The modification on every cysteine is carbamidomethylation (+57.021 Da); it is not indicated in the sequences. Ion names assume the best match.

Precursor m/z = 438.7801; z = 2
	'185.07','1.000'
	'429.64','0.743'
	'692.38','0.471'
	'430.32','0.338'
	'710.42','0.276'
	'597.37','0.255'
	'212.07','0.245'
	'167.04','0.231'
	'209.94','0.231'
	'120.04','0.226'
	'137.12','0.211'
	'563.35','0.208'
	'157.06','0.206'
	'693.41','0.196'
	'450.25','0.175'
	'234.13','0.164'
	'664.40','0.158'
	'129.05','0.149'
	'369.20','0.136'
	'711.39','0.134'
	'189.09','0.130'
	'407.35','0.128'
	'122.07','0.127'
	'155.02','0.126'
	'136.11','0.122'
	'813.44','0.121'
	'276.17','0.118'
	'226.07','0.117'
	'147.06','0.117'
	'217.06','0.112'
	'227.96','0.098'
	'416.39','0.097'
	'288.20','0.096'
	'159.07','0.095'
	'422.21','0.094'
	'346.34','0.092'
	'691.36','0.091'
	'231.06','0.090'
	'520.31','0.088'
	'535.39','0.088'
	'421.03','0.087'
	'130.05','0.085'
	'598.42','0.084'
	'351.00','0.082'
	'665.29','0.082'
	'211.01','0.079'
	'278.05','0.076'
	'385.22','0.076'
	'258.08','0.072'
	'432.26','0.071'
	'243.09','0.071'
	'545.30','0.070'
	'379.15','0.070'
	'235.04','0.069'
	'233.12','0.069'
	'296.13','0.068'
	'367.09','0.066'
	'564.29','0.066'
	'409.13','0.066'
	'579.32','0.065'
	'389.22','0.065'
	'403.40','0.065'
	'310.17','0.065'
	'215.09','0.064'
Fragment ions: {"y1": 185.07, "y5": 597.37, "y6": 710.42, "b4": 450.25, "b5": 563.35, "b6": 692.38, "y1-H2O": 167.04, "y2-H2O": 296.13, "y3-H2O": 409.13, "y5-H2O": 579.32, "b4-H2O": 432.26, "b5-H2O": 545.30, "a5": 535.39, "a6": 664.40, "p-H2O^2": 429.64, "b5 M+1": 564.29, "y5 M+1": 598.42, "y6 M+1": 711.39}
First choice: R[Label:13C(6)15N(4)]IAVLER[Label:13C(6)15N(4)] - 99%
Mods: a heavy SILAC label on R1 and a heavy SILAC label on R7
Formula: C25[13C]12H69N5[15N]8O10
Precursor mass error: +0.1 ppm
Intensity explained: 44%
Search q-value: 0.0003
Protein: eIF-2-alpha kinase activator GCN1 (GCN1, P33892)
Protein positions: 2118-2124
Order taken from the database: A3-V4

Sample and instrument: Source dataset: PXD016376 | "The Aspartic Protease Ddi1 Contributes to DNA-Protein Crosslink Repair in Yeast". The sample was taken from Saccharomyces cerevisiae. Proteins were proteolysed with trypsin. Fragment spectra were generated by HCD and measured on Orbitrap Fusion. Fragment masses are of low resolution, good to about 0.5 m/z.